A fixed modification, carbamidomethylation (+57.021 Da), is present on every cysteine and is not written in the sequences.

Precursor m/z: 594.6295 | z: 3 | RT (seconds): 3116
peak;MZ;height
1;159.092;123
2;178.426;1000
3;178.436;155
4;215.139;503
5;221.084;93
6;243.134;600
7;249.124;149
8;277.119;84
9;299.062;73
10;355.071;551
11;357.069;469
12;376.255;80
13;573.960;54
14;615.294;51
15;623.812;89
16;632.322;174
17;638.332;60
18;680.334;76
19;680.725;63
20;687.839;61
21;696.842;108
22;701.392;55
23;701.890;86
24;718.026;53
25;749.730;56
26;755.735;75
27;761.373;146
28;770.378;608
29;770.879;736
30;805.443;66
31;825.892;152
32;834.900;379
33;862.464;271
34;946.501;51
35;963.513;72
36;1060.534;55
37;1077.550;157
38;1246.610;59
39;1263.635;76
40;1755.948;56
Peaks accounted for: 376.255 -> y3 +TKK | 805.443 -> y7 | 862.464 -> y8 +G | 963.513 -> y9 +T | 1077.550 -> y10 +N | 1263.635 -> y11 +W | 632.322 -> y11++ | 696.842 -> y12++ +E | 770.378 -> y13++ +F | 834.900 -> y14++ +E | 243.134 -> b2 +IE | 1060.534 -> y10-NH3 | 1246.610 -> y11-NH3 | 623.812 -> y11-NH3++ | 687.839 -> y12-H2O++ | 761.373 -> y13-H2O++ | 825.892 -> y14-H2O++ | 215.139 -> a2 | 249.124 -> internal EF-CO | 277.119 -> internal EF | 159.092 -> immonium W | 770.879 -> y13++ 13C
Ranked matches:
1. IEFEWNTGTNVDTKK	near certain, 99%
Modifications: none | Error: +2.0 ppm | Matched intensity: 61% | Backbone bonds with an ion: 9 of 14 | From protein: Apolipoprotein B-100 (APOB, P04114) | Protein's organism: Homo sapiens | Precursor neutral mass: 1780.867 Da | Order not fixed by the main ion series: T9-D12, T13-K15

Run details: Source organism: Homo sapiens. Conditions of this sample: material: synovial fluid, immunoprecipitated; clinical group: rheumatoid arthritis. The proteins were cleaved with trypsin. The peptide ions were fragmented by HCD; the mass spectrometer was Orbitrap Fusion Lumos.